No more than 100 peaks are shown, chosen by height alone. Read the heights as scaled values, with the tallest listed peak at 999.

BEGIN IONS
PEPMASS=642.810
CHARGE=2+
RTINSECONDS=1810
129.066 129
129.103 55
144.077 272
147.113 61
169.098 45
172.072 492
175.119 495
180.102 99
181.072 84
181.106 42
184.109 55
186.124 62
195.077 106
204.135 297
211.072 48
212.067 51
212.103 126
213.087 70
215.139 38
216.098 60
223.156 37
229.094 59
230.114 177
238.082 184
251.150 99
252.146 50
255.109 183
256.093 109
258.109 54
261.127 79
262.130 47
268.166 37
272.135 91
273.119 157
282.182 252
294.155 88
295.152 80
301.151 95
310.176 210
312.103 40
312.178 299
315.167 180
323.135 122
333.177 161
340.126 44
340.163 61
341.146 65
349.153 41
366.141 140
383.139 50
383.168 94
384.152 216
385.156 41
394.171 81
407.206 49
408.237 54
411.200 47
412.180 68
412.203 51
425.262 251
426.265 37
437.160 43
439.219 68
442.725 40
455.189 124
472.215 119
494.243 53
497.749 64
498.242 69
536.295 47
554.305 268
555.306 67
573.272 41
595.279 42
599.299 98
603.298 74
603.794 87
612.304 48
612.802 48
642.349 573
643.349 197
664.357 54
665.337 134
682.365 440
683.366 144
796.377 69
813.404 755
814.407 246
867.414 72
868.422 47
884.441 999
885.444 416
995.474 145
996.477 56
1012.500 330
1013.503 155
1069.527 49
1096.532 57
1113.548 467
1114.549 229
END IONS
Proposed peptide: [+43.0058]-QTQAMQELHR 99%
Modifications: carbamylation on the N-terminus
Monoisotopic mass: 1283.6041 Da
From protein: GTPase IMAP family member 4 (GIMAP4, Q9NUV9)
Organism: Homo sapiens
Measured neutral mass: 1283.605 Da
Peak assignments:
144.077 a1
172.072 b1
175.119 y1
212.103 internal-TQ-H2O
223.156 internal-LH-CO
230.114 internal-TQ
251.150 internal-LH
255.109 b2-H2O
256.093 b2-NH3
258.109 internal-QE
273.119 b2
295.152 y2-NH3
301.151 internal-TQA
312.178 y2
383.168 b3-H2O
384.152 b3-NH3
385.156 b3-NH3 13C
407.206 y6++
408.237 y3-NH3
425.262 y3
426.265 y3 13C
442.725 y7++
455.189 b4-NH3
472.215 b4
497.749 y8-H2O++
498.242 y8-NH3++
536.295 y4-H2O
554.305 y4
555.306 y4 13C
664.357 y5-H2O
665.337 y5-NH3
682.365 y5
683.366 y5 13C
796.377 y6-NH3
813.404 y6
814.407 y6 13C
867.414 y7-NH3
868.422 y7-NH3 13C
884.441 y7
885.444 y7 13C
995.474 y8-NH3
996.477 y8-NH3 13C
1012.500 y8
1013.503 y8 13C
1113.548 y9
1114.549 y9 13C

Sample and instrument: Taxonomy: Homo sapiens. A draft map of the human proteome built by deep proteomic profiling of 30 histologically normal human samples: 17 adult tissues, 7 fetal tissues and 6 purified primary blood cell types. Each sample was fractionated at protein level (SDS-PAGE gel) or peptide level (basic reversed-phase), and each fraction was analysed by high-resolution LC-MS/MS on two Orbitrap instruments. Recorded for this sample: clinical group: histologically normal; time: adult; material: CD4+ T cells; extract: basic reversed-phase peptide fractionation; method: basic reversed-phase fractionation, LTQ Orbitrap Elite; fraction: 24. The digesting enzyme was trypsin. Fragmentation technique: HCD.